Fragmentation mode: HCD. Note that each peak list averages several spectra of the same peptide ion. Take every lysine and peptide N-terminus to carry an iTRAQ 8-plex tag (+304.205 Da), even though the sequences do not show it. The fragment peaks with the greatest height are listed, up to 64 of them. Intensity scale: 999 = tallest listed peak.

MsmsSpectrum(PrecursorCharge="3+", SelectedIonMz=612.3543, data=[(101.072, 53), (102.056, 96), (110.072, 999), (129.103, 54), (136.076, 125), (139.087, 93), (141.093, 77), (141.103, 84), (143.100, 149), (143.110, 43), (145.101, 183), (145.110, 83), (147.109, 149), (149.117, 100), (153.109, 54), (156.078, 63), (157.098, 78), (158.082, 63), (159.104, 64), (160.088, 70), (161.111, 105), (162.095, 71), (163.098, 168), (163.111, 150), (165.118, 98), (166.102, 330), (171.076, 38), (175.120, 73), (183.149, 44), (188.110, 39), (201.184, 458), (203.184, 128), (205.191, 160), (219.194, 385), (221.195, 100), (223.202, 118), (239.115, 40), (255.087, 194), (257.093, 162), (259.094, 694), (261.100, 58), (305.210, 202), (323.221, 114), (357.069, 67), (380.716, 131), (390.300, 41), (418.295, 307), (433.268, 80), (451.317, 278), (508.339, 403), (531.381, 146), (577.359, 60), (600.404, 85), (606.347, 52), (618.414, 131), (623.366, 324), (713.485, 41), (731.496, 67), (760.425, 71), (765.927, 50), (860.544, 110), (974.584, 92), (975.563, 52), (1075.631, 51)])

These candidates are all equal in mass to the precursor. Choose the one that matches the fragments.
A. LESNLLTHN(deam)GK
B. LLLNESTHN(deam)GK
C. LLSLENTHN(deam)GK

Option: C; peptide: LLSLENTHN(deam)GK.

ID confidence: secure
Annotated peaks: 102.056 [Imm-E] | 110.072 [Imm-H] | 305.210 [whole tag] | 380.716 [y4^2] | 390.300 [a1] | 418.295 [b1] | 451.317 [y1] | 508.339 [y2] | 531.381 [b2] | 600.404 [b3-H2O] | 606.347 [p-H2O^3] | 618.414 [b3] | 623.366 [y3] | 713.485 [b4-H2O] | 731.496 [b4] | 760.425 [y4] | 860.544 [b5] | 974.584 [b6] | 1075.631 [b7]